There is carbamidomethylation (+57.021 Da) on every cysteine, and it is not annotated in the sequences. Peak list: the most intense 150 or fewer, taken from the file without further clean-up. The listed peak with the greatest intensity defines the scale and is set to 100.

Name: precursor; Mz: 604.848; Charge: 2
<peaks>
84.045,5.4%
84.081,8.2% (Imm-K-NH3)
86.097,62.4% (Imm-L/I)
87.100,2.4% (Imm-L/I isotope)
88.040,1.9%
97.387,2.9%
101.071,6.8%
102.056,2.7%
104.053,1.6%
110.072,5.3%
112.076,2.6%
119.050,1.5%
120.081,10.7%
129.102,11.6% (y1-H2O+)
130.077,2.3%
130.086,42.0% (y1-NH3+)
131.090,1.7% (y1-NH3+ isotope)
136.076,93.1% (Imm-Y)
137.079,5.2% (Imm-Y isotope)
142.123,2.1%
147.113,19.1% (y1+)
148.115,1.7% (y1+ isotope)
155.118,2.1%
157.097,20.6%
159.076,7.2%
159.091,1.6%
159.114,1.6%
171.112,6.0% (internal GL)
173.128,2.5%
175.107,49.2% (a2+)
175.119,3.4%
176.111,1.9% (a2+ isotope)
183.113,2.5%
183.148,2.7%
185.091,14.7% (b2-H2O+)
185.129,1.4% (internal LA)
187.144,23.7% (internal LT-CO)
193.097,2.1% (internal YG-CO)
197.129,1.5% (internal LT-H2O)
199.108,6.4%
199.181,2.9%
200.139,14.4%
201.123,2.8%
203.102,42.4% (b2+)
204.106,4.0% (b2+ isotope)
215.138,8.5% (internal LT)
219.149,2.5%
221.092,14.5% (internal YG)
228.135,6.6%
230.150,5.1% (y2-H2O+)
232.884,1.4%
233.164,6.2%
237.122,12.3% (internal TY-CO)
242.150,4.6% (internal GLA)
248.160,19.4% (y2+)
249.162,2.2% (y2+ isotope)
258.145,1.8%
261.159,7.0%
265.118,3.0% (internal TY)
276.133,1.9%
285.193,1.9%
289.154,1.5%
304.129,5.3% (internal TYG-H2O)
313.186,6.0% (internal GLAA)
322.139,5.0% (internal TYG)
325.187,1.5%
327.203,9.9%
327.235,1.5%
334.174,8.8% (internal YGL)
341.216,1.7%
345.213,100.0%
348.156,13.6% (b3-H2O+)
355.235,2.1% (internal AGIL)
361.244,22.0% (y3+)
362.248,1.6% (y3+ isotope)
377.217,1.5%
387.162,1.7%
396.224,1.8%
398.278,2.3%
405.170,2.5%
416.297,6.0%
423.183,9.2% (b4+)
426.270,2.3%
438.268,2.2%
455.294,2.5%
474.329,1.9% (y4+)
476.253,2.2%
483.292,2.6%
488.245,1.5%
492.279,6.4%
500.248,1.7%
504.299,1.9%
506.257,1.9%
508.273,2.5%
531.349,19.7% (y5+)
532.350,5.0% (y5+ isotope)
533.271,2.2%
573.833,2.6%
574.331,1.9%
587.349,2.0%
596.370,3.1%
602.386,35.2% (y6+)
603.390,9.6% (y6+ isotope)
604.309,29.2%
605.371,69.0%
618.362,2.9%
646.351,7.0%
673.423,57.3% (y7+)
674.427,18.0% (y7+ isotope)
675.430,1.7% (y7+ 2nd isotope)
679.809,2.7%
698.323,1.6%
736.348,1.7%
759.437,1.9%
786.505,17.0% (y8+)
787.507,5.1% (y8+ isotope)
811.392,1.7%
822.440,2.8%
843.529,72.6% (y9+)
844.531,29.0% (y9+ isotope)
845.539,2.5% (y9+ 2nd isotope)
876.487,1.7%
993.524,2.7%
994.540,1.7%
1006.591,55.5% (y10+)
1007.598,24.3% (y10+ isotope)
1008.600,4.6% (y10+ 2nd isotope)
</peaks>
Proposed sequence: TTYGLAAGILTK [confident, 99%]
Modifications: none
Molecular formula: C55H93N13O17
Theoretical neutral mass: 1207.6812 Da
Explained intensity: 67%
Bonds covered: 10 of 11
Protein: Aldehyde dehydrogenase domain-containing protein (NEZAVI_LOCUS10015, A0A9P0HFF3)
Species: Nezara viridula
Observed mass: 1207.681 Da

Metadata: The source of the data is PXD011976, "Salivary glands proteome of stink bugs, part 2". Species sampled: Nezara viridula. Conditions of this sample: material: salivary glands; sex and stage: mature female; extract: soluble protein extract, trypsin digest. Peptides were generated by digestion with trypsin. Note that the instrument was Q Exactive Plus.